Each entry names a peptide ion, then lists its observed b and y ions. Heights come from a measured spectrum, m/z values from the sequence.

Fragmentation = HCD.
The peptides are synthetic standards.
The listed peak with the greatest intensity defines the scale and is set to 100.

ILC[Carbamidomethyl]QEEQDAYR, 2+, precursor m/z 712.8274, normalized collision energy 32
175.119 24 y1+
227.175 37 b2+
338.182 20 y2+
387.206 22 b3+
409.219 49 y3+
519.728 3 y8++
524.246 31 y4+
599.743 35 y9++
644.307 3 b5+
652.305 43 y5+
656.285 4 y10++
781.348 61 y6+
910.390 94 y7+
1038.449 67 y8+
1198.479 100 y9+
1311.563 13 y10+

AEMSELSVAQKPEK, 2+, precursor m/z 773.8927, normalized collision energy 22
201.087 20 b2+
373.208 70 y3+
501.303 20 y4+
548.202 20 b5+
608.333 20 y11++
629.362 20 y5+
661.286 30 b6+
673.853 100 y12++
700.399 60 y6+
738.374 20 y13++
799.467 40 y7+
886.499 90 y8+
999.583 50 y9+
1128.626 20 y10+
1174.577 20 b11+
1215.658 20 y11+

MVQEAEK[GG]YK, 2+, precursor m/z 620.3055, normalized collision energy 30
147.113 11 y1+
231.116 53 b2+
310.176 20 y2+
359.175 30 b3+
376.701 4 y5++
488.217 13 b4+
505.251 28 y7++
552.314 31 y3+
554.785 16 y8++
559.254 5 b5+
681.357 35 y4+
688.297 2 b6+
752.394 75 y5+
881.436 95 y6+
930.435 2 b7+
1009.495 100 y7+
1093.498 2 b8+
1108.563 14 y8+

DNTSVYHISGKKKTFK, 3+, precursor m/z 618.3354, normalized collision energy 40
147.113 46 y1+
230.077 100 b2+
294.181 45 y2+
331.125 14 b3+
395.229 47 y3+
418.771 2 y7++
462.287 11 y8++
518.829 13 y9++
523.324 49 y4+
587.359 53 y10++
651.419 33 y5+
668.890 38 y11++
718.425 14 y12++
761.941 21 y13++
812.464 12 y14++
836.535 23 y7+
923.567 84 y8+
1036.651 45 y9+
1173.710 14 y10+

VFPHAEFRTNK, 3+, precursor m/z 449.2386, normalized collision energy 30
147.113 4 y1+
247.144 13 b2+
333.190 11 y5++
362.203 1 y3+
433.230 14 y7++
492.756 7 b8++
501.759 100 y8++
550.286 80 y9++
623.820 4 y10++
665.373 12 y5+
794.416 20 y6+
865.453 62 y7+
1002.512 9 y8+

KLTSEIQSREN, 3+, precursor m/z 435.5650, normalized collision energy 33
133.061 10 y1+
242.186 9 b2+
262.103 2 y2+
317.151 4 y5++
343.234 11 b3+
373.693 1 y6++
418.204 9 y3+
430.266 11 b4+
505.237 100 y4+
522.296 1 b9++
559.309 80 b5+
633.295 88 y5+
672.393 15 b6+
746.379 4 y6+

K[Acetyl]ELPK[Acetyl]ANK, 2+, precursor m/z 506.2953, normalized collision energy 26
147.113 8 y1+
261.156 4 y2+
300.155 22 b2+
332.193 7 y3+
356.721 1 y6++
413.239 34 b3+
502.298 4 y4+
599.351 100 y5+
680.398 3 b5+
712.435 35 y6+
751.435 3 b6+
841.478 69 y7+
865.478 3 b7+

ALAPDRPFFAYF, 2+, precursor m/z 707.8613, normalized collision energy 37
166.086 39 y1+
185.128 100 b2+
256.166 11 b3+
329.150 36 y2+
624.346 9 b6+
791.376 1 y6+
868.468 7 b8+
947.477 9 y7+
1015.536 15 b9+
1062.504 3 y8+
1086.573 37 b10+
1159.557 50 y9+
1230.594 21 y10+
1249.636 4 b11+

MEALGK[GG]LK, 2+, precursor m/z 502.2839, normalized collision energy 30
147.113 13 y1+
260.197 10 y2+
261.090 66 b2+
332.127 49 b3+
502.335 57 y3+
559.356 60 y4+
672.440 37 y5+
743.477 100 y6+
857.455 2 b7+
872.520 29 y7+

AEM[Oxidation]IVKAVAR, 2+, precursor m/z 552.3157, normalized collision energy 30
175.119 19 y1+
201.087 29 b2+
246.156 9 y2+
272.682 2 y5++
322.216 2 y6++
345.224 11 y3+
348.122 59 b3+
378.758 9 y7++
416.262 41 y4+
452.276 100 y8++
461.206 27 b4+
516.797 26 y9++
544.357 82 y5+
560.275 11 b5+
643.425 81 y6+
688.370 2 b6+
756.509 39 y7+
759.407 3 b7+
858.475 3 b8+
903.544 12 y8+
929.512 2 b9+

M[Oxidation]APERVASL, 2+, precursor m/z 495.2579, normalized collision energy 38
132.102 10 y1+
219.080 11 b2+
219.134 10 y2+
301.142 1 b5++
386.222 8 y7++
545.341 10 y5+
601.276 3 b5+
674.383 11 y6+
700.345 1 b6+
771.436 100 y7+
842.473 9 y8+
858.414 1 b8+